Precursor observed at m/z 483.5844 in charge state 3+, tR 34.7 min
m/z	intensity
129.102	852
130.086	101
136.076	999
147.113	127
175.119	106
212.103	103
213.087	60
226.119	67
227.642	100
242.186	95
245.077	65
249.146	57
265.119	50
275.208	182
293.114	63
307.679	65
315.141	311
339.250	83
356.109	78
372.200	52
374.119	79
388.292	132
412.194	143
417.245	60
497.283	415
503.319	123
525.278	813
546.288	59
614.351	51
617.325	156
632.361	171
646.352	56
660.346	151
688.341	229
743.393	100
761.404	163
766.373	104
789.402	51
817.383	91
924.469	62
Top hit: (+43.01)-DRPIYEEDLKK
Estimated probability: 99%
Other possibilities: none
Modified residues: carbamylation on the N-terminus; Chemical formula: C63H101N17O22; Mass error: +0.5 ppm; Bond coverage: 9 of 10; From protein: Mucin-2 (MUC2, Q02817); Residues: 1170-1180; Measured neutral mass: 1447.731 Da
Fragment assignments: 129.102 y1-H2O | 130.086 y1-NH3 | 136.076 Y immonium | 147.113 y1 | 242.186 internal LK | 245.077 internal ED | 265.119 internal YE-CO | 275.208 y2 | 293.114 internal YE | 307.679 y5-H2O(2+) | 315.141 b2 | 356.109 internal EED-H2O | 372.200 y6-H2O(2+) | 374.119 internal EED | 388.292 y3 | 412.194 b3 | 497.283 a4 | 503.319 y4 | 525.278 b4 | 614.351 y5-H2O | 632.361 y5 | 660.346 a5 | 688.341 b5 | 743.393 y6-H2O | 761.404 y6 | 817.383 b6 | 924.469 y7

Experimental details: Sample from Homo sapiens. Sample details: clinical group: histologically normal; time: fetal; material: gut; extract: basic reversed-phase peptide fractionation; method: basic reversed-phase fractionation, LTQ Orbitrap Elite; fraction: 12. Cleavage enzyme: trypsin. Note that fragmentation was by HCD.